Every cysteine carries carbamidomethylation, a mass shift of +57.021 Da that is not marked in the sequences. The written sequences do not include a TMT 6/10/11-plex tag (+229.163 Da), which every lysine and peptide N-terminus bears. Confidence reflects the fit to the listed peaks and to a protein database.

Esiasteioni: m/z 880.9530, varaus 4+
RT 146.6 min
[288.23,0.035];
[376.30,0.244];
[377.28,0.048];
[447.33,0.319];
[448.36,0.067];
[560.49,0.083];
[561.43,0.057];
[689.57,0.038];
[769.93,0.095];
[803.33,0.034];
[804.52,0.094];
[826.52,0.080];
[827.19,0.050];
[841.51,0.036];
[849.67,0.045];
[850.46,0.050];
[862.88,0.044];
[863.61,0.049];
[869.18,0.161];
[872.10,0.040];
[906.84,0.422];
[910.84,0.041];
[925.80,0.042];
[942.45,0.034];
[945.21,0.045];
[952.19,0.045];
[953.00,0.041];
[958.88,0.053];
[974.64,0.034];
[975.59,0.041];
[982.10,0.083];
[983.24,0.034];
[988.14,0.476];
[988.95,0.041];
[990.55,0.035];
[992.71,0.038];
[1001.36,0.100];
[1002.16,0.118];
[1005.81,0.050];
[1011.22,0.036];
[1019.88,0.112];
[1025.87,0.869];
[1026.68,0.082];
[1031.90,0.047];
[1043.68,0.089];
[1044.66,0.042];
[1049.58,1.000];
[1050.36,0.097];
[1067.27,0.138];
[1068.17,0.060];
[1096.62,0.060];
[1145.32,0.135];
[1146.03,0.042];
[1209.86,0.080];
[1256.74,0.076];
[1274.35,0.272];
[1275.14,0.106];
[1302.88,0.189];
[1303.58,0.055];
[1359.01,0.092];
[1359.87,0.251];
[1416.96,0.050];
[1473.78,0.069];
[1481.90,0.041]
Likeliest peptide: LFYSADAVCFDVDSTVIREEGIDELAK - 99%
Modifications: only the fixed ones
Matched intensity: 28%
Source protein: Phosphoserine phosphatase (PSPH, P78330)
Taxon: Homo sapiens
Interpreted peaks: 447.33 y2, 1274.35 b20(2+), 376.30 y1, 1302.88 b21(2+), 1067.27 b17(2+), 1145.32 b18(2+), 1002.16 y16(2+), 804.52 y5, 1359.01 b22(2+), 560.49 y3, 1209.86 b19(2+), 1256.74 b9, 448.36 y2 13C, 1096.62 b8, 1416.96 b23(2+), 377.28 y1 13C, 689.57 y4, 974.64 y7

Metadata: Sample species: Homo sapiens. Protein cleavage by trypsin. Fragmentation by CID; spectra measured on Orbitrap Fusion Lumos. Fragment masses are of low resolution, good to about 0.5 m/z.